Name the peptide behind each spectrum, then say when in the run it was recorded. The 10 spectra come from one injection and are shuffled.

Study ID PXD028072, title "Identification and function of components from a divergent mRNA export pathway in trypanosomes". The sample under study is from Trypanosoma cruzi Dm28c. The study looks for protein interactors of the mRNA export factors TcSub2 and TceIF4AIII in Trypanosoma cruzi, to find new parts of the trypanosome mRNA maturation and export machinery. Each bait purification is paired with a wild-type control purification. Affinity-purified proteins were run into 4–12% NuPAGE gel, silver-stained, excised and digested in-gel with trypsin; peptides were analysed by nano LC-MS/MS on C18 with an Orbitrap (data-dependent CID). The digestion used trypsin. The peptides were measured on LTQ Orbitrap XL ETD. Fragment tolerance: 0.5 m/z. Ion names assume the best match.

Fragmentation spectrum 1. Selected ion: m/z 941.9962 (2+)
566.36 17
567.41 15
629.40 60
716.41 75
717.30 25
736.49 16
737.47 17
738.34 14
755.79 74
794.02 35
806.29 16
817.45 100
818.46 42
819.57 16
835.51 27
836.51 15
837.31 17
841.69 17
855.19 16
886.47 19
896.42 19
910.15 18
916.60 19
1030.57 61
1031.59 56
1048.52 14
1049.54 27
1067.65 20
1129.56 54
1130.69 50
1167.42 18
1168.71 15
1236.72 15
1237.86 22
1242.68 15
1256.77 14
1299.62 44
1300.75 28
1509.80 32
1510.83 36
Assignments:
629.40  y(5)
716.41  y(6) +S
817.45  y(7) +T
916.60  y(8) +V
1030.57  y(9) +N
1129.56  y(10) +V
1242.68  y(11) +L
1299.62  y(12) +G
1509.80  y(14) +PI
755.79  y(14)²⁺
806.29  y(15)²⁺ +T
566.36  b(6)-H2O
736.49  b(8)-H2O
737.47  b(8)-NH3
835.51  b(9)-H2O
1048.52  b(11)-H2O
1049.54  b(11)-NH3
1236.72  b(13)-H2O
717.30  y(6) isotope
818.46  y(7) isotope
1300.75  y(12) isotope
1510.83  y(14) isotope
Top candidate: GTNTPIGLVNVTSPDELR
Chance of being right: 99%
Recorded at 55.2 min

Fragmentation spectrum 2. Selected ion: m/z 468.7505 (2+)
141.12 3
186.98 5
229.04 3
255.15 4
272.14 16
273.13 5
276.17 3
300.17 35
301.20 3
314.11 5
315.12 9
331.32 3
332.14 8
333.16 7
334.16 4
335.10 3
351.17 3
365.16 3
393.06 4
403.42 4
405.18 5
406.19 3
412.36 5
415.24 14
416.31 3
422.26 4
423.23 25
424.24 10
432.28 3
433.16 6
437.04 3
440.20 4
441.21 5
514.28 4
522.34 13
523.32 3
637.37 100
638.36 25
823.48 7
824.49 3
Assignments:
276.17  y(2) +TR
423.23  y(3) +F
522.34  y(4) +V
637.37  y(5) +D
823.48  y(6) +W
412.36  y(6)²⁺
300.17  b(2) +LW
415.24  b(3) +D
514.28  b(4) +V
405.18  y(3)-H2O
272.14  a(2)
416.31  b(3) isotope
424.24  y(3) isotope
523.32  y(4) isotope
638.36  y(5) isotope
824.49  y(6) isotope
Top candidate: LWDVFTR
Chance of being right: 99%
Recorded at 54.3 min

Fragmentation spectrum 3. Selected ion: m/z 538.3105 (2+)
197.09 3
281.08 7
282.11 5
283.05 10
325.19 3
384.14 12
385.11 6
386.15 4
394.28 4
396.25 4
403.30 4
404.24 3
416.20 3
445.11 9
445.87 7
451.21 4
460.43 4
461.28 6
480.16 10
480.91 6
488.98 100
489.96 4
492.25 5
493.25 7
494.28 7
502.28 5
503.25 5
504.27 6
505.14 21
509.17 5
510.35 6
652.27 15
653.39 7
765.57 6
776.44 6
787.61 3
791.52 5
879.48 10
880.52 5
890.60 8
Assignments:
652.27  y(6)
765.57  y(7) +L
879.48  y(8) +N
488.98  y(9)²⁺ +P
197.09  b(2) +VP
493.25  b(5)-H2O
396.25  a(4)
283.05  a(3) or y(5)²⁺
480.16  y(9)-H2O²⁺ or y(9)-NH3²⁺
653.39  y(6) isotope
880.52  y(8) isotope
Top candidate: VPNLSAFSLK
Chance of being right: 99%
Recorded at 51.7 min

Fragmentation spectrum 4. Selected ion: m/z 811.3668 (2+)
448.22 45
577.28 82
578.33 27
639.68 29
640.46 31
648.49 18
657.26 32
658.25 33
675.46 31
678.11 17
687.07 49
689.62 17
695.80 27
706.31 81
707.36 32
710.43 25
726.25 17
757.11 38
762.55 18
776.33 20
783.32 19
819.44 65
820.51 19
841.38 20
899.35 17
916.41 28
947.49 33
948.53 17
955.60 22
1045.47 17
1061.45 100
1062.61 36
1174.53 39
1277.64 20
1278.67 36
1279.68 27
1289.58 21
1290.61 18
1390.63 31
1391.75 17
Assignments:
448.22  y(3) +WSR
577.28  y(4) +E
706.31  y(5) +E
819.44  y(6) +L
947.49  y(7) +Q
1061.45  y(8) +N
1289.58  y(10) +DL
1390.63  y(11) +T
695.80  y(11)²⁺
776.33  y(12)²⁺ +C(cam)
916.41  b(8)
1045.47  b(9) +E
657.26  b(6)-H2O
658.25  b(6)-NH3
899.35  b(8)-NH3
1174.53  y(9) or b(10)
578.33  y(4) isotope
707.36  y(5) isotope
820.51  y(6) isotope
948.53  y(7) isotope
1062.61  y(8) isotope
1290.61  y(10) isotope
1391.75  y(11) isotope
Top candidate: AC(cam)TDLNQLEEWSR
Chance of being right: 99%
Recorded at 51.0 min

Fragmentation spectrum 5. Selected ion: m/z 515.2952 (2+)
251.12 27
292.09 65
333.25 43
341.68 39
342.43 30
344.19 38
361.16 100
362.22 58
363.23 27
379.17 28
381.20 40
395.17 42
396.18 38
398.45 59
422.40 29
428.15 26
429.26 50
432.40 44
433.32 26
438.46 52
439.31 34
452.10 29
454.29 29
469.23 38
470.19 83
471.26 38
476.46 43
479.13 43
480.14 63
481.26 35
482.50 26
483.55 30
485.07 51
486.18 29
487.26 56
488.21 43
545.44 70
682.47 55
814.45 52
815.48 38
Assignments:
333.25  y(3) +GTR
432.40  y(4) +V
545.44  y(5) +L
682.47  y(6) +H
398.45  y(7)²⁺ +L
Top candidate: AYLHLVGTR
Chance of being right: 99%
Recorded at 33.3 min

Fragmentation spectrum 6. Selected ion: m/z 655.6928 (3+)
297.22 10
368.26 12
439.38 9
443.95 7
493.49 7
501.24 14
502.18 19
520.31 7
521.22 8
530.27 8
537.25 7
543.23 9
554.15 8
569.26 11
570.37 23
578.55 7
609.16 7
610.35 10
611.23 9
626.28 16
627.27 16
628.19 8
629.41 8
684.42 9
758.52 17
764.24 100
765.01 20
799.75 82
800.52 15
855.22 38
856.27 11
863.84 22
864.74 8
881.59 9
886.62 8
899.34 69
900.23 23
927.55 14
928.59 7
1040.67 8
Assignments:
530.27  y(5)
758.52  y(7) +VE
886.62  y(8) +K
493.49  y(9)²⁺ +V
543.23  y(10)²⁺ +V
764.24  y(14)²⁺
799.75  y(15)²⁺ +A
863.84  y(16)²⁺ +Q
899.34  y(17)²⁺ +A
368.26  b(4)
439.38  b(5) +A
881.59  b(9)
Top candidate: APAQAPTEDVVKVEGVVQK
Chance of being right: 99%
Recorded at 40.7 min

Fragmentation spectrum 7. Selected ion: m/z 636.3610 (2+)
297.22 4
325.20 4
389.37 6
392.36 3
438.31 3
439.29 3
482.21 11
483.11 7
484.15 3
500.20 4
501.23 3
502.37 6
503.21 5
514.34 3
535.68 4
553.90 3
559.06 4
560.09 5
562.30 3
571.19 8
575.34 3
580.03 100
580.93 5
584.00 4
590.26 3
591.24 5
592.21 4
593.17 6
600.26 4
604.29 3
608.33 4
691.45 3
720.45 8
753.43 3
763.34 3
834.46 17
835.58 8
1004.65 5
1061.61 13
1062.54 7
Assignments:
389.37  y(3) +LTR
502.37  y(4) +I
720.45  y(6) +SM
834.46  y(7) +N
1004.65  y(9) +GI
1061.61  y(10) +G
580.03  y(11)²⁺ +P
325.20  b(4)
438.31  b(5) +I
753.43  b(8)-NH3
297.22  a(4)
835.58  y(7) isotope
1062.54  y(10) isotope
Top candidate: LPGGINSMILTR
Chance of being right: 99%
Recorded at 51.9 min

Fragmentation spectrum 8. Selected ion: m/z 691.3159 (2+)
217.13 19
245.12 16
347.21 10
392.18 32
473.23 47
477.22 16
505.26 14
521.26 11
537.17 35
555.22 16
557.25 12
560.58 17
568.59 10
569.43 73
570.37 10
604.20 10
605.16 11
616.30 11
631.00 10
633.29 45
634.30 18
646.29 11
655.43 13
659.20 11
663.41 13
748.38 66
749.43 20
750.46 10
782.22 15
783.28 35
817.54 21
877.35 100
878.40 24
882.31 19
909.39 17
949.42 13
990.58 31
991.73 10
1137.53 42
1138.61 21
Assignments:
473.23  y(4)
633.29  y(5) +C(cam)
748.38  y(6) +D
877.35  y(7) +E
990.58  y(8) +I
1137.53  y(9) +F
569.43  y(9)²⁺
245.12  b(2) +MI
392.18  b(3) +F
505.26  b(4) +I
909.39  b(7) +EDC(cam)
217.13  a(2)
477.22  a(4)
616.30  b(5)-H2O or y(5)-NH3
878.40  y(7) isotope
991.73  y(8) isotope
1138.61  y(9) isotope
Top candidate: MIFIEDC(cam)PNSR
Chance of being right: 99%
Recorded at 45.4 min

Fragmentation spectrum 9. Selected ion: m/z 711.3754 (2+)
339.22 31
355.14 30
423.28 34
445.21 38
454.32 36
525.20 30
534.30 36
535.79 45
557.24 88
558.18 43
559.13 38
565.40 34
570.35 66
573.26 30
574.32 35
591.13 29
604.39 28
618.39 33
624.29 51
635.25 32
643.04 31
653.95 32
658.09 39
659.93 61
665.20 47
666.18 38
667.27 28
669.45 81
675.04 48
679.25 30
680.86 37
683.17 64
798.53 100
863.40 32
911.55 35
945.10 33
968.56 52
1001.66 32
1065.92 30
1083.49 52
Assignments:
423.28  y(3) +TFR
570.35  y(4) +F
669.45  y(5) +V
798.53  y(6) +E
911.55  y(7) +L
968.56  y(8) +G
1083.49  y(9) +D
339.22  b(3) +(pyro)-QKV
454.32  b(4) +D
624.29  b(6) +GL
Top candidate: (pyro)-QKVDGLEVFTFR
Chance of being right: 99%
Recorded at 61.8 min

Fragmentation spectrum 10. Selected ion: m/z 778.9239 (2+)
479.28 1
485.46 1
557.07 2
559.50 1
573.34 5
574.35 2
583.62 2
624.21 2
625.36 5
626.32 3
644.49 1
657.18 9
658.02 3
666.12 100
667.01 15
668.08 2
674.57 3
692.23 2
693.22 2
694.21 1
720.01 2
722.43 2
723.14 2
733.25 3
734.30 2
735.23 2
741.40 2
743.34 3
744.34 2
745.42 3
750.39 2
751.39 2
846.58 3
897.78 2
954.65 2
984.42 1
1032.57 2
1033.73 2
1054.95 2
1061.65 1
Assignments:
573.34  y(5)
674.57  y(6) +T
745.42  y(7) +A
846.58  y(8) +T
1032.57  y(9) +W
666.12  y(13)²⁺
574.35  y(5) isotope
1033.73  y(9) isotope
Top candidate: ILPGGSWTATPVTTR
Chance of being right: 99%
Recorded at 48.3 min